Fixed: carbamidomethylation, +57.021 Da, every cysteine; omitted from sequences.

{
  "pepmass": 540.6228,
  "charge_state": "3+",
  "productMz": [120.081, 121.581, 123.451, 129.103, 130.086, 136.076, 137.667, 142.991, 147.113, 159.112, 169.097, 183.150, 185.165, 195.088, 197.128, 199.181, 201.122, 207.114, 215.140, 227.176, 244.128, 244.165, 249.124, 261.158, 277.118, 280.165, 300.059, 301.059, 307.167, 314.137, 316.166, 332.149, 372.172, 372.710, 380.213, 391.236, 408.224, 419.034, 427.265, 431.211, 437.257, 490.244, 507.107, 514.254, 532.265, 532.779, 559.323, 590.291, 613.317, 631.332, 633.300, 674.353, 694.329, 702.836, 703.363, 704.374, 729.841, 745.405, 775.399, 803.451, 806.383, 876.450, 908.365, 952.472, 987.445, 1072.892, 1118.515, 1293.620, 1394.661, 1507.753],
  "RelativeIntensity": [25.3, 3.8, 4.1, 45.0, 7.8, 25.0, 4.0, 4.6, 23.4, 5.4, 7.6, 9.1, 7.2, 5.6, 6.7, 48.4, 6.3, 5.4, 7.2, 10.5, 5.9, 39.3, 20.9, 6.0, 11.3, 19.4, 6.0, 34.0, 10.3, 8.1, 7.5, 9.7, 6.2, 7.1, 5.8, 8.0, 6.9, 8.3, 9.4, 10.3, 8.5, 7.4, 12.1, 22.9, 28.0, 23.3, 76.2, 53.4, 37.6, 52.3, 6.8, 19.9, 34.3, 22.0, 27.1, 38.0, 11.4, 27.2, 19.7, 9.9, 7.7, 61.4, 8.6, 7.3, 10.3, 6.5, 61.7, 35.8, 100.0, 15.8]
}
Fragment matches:
  147.113 y1
  244.165 y2
  391.236 y3
  559.323 y5
  280.165 y5++
  674.353 y6
  775.399 y7
  876.450 y8
  195.088 b2
  332.149 b3
  431.211 b4
  532.265 b5
  631.332 b6
  316.166 b6++
  372.710 b7++
  129.103 y1-H2O
  130.086 y1-NH3
  704.374 y13-H2O++
  314.137 b3-H2O
  514.254 b5-H2O
  613.317 b6-H2O
  307.167 b6-H2O++
  120.081 imm F
Peptide matches:
#1 GHHVTVITTDPAFPK (confidence 0.99)
Modified residues: none
Molecular formula: C74H114N20O21
Theoretical neutral mass: 1618.8467 Da
Precursor error: -0.1 ppm
Share of listed intensity explained: 43%
From protein: UDP-glucuronosyltransferase (LOC113499669, A0A7E5W5U4)
Protein positions: 49-63
Measured neutral mass: 1618.847 Da
Stretches of unproven order: G1-H2, P11-A12

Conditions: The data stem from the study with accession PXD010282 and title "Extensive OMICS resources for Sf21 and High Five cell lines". The study covers Spodoptera frugiperda and Trichoplusia ni. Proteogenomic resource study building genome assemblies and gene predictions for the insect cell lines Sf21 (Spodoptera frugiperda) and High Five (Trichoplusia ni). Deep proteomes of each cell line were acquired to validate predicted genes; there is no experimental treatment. Sample details: strain: High Five; material: cells; extract: tryptic peptides, high pH reversed-phase prefractionated; method: MaxQuant Andromeda peak list, HCD FTMS. Digestion enzyme: trypsin. Note that fragments of known charge are reported as if singly charged.